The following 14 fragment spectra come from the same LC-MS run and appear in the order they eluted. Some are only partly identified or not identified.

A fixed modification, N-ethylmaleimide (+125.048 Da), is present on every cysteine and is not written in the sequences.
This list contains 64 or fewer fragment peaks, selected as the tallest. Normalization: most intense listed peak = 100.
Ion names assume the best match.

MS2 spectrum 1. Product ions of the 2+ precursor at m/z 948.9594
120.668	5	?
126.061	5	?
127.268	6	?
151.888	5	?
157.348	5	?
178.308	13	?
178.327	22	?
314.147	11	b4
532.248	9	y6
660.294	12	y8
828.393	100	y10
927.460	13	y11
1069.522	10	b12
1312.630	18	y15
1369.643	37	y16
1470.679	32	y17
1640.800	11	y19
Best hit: NAAGLTGGAEQVPAGAGAGGDR
Confidence: fairly confident, 90%
Elemental formula: C76H125N27O30 | Share of listed intensity explained: 80% | Backbone bonds with an ion: 9 of 21

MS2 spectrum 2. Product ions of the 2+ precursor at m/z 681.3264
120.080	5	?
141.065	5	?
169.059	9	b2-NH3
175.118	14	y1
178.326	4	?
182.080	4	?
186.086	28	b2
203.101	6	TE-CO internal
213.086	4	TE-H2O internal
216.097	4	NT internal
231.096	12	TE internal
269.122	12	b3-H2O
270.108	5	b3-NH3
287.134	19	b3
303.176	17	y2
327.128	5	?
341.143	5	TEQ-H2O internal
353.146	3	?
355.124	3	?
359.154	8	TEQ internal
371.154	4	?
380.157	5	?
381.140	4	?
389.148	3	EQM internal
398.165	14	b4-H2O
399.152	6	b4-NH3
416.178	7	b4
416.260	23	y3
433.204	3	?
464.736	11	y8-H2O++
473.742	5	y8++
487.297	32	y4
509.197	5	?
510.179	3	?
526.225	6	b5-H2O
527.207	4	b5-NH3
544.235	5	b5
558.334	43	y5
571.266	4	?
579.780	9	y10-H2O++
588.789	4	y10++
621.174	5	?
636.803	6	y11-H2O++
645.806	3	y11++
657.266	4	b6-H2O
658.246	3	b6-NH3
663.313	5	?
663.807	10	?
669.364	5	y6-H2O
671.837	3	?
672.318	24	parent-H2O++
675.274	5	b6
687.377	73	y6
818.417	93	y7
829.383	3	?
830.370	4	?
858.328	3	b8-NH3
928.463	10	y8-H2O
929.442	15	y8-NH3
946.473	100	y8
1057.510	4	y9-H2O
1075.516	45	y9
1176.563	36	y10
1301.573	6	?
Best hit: ANTEQMEAALQR
Confidence: confident, 99%
Elemental formula: C54H92N18O21S | Share of listed intensity explained: 89% | Backbone bonds with an ion: 11 of 11

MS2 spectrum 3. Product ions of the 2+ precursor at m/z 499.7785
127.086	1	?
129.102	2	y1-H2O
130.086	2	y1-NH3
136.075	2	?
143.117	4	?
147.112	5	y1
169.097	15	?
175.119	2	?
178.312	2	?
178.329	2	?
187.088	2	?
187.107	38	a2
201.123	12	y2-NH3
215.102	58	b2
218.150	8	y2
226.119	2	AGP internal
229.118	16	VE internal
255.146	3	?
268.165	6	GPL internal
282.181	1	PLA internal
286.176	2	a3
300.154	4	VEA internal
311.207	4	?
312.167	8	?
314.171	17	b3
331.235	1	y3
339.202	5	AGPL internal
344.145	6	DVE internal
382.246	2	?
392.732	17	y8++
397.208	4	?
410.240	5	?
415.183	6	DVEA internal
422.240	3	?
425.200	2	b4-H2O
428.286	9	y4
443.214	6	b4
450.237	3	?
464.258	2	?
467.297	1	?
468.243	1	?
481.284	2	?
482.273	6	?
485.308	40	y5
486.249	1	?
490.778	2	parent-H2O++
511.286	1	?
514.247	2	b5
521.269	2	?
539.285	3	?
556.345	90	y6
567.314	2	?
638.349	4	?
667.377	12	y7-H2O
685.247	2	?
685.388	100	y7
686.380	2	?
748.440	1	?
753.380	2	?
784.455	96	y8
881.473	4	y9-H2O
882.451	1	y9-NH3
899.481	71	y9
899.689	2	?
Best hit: VDVEAGPLAK
Confidence: confident, 99%
Elemental formula: C44H75N11O15 | Share of listed intensity explained: 87% | Backbone bonds with an ion: 9 of 9

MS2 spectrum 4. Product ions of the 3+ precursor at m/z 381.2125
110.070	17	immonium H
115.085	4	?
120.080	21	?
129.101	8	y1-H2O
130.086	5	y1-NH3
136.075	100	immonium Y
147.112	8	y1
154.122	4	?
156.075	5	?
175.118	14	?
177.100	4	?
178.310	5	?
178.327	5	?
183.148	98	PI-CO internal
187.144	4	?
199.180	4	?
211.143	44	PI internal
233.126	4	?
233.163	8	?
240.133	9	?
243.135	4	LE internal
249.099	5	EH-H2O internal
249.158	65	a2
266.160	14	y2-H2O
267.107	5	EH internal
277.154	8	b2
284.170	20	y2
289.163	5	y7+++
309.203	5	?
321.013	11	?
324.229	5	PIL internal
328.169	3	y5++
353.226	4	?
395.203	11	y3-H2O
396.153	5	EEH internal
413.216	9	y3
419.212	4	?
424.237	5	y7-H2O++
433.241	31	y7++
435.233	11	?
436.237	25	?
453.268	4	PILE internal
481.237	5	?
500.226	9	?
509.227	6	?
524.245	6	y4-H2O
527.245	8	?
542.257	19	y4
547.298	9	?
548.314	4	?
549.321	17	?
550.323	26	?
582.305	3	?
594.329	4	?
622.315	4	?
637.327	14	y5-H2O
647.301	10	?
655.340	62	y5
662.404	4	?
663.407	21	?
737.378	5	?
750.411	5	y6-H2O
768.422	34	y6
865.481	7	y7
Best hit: LYPILEEHK
Confidence: confident, 99%
Elemental formula: C54H84N12O15 | Share of listed intensity explained: 69% | Backbone bonds with an ion: 7 of 8

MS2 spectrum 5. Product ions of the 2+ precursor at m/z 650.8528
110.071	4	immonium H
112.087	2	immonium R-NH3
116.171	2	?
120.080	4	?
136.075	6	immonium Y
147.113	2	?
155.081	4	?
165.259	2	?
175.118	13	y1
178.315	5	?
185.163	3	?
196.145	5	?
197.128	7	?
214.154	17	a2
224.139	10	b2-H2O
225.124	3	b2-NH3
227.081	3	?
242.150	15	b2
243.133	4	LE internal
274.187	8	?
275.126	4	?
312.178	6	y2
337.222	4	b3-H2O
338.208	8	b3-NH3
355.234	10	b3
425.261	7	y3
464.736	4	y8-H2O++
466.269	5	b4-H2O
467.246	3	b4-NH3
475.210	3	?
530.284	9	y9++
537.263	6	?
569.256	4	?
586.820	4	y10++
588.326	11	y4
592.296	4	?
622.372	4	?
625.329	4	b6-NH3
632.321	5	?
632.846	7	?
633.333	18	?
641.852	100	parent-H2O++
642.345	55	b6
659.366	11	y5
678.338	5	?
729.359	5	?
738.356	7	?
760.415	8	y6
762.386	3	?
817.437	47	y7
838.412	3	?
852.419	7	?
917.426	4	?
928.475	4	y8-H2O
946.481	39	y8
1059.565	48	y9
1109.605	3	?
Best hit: QLLEGTAYLHR
Confidence: confident, 99%
Elemental formula: C58H93N17O17 | Share of listed intensity explained: 77% | Backbone bonds with an ion: 10 of 10

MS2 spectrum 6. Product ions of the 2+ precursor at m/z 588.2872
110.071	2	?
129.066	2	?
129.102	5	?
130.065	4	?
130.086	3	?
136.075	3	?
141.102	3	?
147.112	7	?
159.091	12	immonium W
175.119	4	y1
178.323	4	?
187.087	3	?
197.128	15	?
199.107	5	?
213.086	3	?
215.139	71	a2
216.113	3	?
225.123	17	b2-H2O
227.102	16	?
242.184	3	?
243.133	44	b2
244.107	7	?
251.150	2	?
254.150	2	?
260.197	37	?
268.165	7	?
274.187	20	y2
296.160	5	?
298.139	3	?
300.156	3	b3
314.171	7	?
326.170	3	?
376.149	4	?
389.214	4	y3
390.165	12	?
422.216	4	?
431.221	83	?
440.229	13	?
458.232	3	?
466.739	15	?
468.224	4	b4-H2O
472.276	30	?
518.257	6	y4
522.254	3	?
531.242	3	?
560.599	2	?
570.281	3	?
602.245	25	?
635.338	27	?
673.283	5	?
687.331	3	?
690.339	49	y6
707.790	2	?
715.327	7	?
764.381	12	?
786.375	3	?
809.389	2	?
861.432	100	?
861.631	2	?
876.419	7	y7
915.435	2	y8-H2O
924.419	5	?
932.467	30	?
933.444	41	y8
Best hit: ELGWTAEDVR
Confidence: confident, 99%
Elemental formula: C51H78N14O18 | Share of listed intensity explained: 34% | Backbone bonds with an ion: 7 of 9

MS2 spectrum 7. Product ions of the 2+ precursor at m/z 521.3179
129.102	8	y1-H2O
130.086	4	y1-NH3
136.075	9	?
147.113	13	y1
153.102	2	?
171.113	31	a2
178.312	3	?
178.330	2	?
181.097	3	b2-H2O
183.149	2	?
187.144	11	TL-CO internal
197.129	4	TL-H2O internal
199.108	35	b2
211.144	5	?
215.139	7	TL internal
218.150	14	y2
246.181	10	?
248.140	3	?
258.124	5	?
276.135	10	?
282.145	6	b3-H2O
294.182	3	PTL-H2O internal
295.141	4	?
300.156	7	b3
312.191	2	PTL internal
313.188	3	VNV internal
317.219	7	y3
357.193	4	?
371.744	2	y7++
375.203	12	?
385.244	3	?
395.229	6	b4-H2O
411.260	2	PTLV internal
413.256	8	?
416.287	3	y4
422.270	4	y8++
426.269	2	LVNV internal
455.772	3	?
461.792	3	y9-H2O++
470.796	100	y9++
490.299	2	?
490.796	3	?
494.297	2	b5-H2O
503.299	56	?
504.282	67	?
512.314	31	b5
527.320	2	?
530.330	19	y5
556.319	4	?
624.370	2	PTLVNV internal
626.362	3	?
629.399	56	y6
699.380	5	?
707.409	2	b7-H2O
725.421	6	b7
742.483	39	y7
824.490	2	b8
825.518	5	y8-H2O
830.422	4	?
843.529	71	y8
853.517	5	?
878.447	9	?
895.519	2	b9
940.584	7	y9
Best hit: TPTLVNVVAK
Confidence: confident, 99%
Elemental formula: C47H84N12O14 | Share of listed intensity explained: 68% | Backbone bonds with an ion: 9 of 9

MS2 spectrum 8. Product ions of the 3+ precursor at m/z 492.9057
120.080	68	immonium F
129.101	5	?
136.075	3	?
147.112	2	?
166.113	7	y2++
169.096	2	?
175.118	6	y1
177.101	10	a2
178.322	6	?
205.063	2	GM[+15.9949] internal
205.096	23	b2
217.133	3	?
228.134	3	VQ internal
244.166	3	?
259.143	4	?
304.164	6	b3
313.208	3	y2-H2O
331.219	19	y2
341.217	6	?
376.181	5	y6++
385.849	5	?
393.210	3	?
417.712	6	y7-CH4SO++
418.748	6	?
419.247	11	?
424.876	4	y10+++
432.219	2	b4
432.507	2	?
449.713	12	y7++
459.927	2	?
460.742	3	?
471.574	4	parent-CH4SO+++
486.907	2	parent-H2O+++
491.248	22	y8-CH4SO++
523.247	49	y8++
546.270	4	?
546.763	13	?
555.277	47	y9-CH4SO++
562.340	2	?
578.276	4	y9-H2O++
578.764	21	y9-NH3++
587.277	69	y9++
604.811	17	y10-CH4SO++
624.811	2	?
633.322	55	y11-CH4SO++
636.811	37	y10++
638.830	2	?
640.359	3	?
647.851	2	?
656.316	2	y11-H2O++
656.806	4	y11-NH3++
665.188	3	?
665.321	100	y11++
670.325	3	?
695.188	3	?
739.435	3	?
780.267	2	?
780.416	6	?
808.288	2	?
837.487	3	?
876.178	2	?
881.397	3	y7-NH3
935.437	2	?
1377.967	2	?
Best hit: FGVQFFGM[+15.9949]TDRR
Confidence: confident, 99%
Elemental formula: C66H97N19O18S | Share of listed intensity explained: 83% | Backbone bonds with an ion: 8 of 11

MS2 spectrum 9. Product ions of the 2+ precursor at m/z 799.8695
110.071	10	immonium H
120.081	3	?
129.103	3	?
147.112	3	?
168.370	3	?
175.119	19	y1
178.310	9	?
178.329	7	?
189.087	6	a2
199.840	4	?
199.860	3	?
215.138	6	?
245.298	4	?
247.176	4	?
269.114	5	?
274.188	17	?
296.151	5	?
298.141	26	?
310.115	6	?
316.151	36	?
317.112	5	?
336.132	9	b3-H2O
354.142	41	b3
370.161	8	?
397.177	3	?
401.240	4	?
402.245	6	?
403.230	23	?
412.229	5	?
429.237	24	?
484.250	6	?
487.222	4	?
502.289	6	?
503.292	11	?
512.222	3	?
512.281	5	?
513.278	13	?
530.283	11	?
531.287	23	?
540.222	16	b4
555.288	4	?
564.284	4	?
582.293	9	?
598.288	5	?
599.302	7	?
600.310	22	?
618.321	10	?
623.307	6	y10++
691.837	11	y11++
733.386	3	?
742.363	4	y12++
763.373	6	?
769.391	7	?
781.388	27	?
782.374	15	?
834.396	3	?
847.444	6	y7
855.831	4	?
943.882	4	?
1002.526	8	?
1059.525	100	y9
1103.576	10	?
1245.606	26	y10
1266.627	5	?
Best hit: DTHWPDNWTAVTR
Confidence: confident, 99%
Elemental formula: C71H99N21O22 | Share of listed intensity explained: 36% | Backbone bonds with an ion: 6 of 12

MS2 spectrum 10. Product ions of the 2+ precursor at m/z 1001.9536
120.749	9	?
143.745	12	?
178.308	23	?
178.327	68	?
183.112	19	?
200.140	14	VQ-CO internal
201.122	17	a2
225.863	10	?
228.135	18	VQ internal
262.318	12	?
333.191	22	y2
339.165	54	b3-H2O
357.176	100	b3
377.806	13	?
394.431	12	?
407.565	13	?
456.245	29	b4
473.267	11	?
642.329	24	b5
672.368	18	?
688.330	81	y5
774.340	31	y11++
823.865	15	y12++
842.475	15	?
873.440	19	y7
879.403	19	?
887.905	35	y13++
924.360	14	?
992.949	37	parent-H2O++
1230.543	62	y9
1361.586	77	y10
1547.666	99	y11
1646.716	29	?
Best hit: EVQVWMCEGKPEEWK
Confidence: confident, 99%
Elemental formula: C90H131N21O27S2 | Share of listed intensity explained: 71% | Backbone bonds with an ion: 8 of 14

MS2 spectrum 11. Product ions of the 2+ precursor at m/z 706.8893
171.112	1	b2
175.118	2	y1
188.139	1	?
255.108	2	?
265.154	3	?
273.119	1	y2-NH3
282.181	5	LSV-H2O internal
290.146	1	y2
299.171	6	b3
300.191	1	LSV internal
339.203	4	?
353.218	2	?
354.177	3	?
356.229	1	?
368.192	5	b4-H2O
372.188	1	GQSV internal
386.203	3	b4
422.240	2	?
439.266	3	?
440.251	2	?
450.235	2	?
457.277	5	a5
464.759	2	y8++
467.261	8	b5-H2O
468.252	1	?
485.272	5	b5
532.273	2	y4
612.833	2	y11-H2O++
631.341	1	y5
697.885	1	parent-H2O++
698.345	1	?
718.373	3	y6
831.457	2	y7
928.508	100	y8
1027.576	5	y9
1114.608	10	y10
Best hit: LGQSVPLSVLEDR
Confidence: confident, 99%
Elemental formula: C61H105N17O21 | Share of listed intensity explained: 86% | Backbone bonds with an ion: 10 of 12

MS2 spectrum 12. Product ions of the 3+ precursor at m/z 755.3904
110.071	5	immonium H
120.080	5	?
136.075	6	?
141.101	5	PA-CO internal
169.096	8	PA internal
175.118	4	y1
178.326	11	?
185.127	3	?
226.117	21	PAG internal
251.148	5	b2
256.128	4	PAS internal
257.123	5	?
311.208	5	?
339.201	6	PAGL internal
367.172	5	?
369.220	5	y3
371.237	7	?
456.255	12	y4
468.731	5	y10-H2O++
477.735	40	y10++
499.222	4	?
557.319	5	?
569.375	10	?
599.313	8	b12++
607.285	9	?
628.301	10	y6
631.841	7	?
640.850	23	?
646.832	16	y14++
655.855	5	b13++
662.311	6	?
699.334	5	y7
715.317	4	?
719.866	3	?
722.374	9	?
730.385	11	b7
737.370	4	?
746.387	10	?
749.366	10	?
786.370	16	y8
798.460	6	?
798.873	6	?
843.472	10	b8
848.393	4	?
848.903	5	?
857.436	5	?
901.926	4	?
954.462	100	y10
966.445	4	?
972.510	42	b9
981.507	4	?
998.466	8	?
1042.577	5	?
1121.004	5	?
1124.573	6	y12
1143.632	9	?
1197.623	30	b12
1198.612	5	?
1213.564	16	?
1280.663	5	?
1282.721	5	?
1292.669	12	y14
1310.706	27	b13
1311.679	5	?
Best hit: HLPPLDGLEPAGLPASAGDSPPR
Confidence: confident, 99%
Elemental formula: C100H158N28O32 | Share of listed intensity explained: 62% | Backbone bonds with an ion: 13 of 22

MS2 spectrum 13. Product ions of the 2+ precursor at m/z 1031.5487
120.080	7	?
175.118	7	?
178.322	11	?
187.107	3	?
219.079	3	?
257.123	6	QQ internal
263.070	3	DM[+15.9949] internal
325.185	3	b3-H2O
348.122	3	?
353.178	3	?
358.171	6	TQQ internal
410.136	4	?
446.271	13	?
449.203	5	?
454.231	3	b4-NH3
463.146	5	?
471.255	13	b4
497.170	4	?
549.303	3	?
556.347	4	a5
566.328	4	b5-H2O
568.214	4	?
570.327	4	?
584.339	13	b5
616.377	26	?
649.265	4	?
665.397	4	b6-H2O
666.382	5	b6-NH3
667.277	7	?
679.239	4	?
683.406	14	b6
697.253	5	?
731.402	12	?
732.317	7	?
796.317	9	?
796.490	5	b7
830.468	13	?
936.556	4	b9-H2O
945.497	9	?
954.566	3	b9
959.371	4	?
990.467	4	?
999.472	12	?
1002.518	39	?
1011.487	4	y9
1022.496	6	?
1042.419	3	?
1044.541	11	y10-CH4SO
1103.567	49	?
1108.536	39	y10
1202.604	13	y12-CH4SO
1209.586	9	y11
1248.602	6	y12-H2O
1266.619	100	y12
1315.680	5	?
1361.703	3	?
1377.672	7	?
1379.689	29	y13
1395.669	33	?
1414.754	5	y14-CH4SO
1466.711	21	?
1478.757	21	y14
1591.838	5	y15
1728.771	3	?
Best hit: LTQQIVIGTPGTMIDM[+15.9949]VTK
Confidence: tentative, 55%
Alternative assignments: LTQQIVIGTPGTM[+15.9949]IDMVTK, doubtful, 35%
Likely interfering peptide: VSFDM[+15.9949]AEYTGDVDGLGTLR [z=2] - y1 175.118, b2 187.107, y4 446.271, b4 449.203, y6 616.377, b6 667.277, y7 731.402, b7 796.317, y8 830.468, y9 945.497, y10 1002.518, y11 1103.567, y13 1395.669, y14 1466.711, y16 1728.771

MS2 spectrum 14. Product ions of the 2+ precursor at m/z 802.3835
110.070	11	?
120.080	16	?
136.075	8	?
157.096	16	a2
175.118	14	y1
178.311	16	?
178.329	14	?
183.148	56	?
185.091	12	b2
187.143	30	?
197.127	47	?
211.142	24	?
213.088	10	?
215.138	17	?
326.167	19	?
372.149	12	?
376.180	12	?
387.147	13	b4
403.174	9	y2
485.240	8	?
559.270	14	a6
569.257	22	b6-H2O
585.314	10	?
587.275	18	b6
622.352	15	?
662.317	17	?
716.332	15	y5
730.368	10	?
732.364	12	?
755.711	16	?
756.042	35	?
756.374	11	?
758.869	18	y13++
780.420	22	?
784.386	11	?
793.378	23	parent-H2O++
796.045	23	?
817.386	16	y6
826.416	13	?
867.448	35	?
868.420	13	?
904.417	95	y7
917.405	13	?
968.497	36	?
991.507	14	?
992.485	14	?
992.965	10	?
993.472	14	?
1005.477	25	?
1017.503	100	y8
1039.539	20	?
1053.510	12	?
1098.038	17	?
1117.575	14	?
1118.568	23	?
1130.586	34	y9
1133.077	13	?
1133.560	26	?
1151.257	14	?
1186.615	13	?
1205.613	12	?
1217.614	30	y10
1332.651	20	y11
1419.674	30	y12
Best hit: SPSDSLLSTELACR
Confidence: confident, 99%
Elemental formula: C66H110N18O26S | Share of listed intensity explained: 37% | Backbone bonds with an ion: 11 of 13

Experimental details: Species in the dataset: Yarrowia lipolytica and Rhodotorula toruloides. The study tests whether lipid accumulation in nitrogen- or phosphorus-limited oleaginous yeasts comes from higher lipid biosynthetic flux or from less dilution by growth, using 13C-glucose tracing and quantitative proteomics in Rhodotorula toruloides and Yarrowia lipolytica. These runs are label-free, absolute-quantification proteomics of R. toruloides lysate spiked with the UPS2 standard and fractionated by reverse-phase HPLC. The sample: strain: IFO0880; material: cells; method: label-free data-dependent acquisition, Orbitrap Fusion Lumos. The proteins underwent trypsin digestion. Peptide fragmentation: HCD.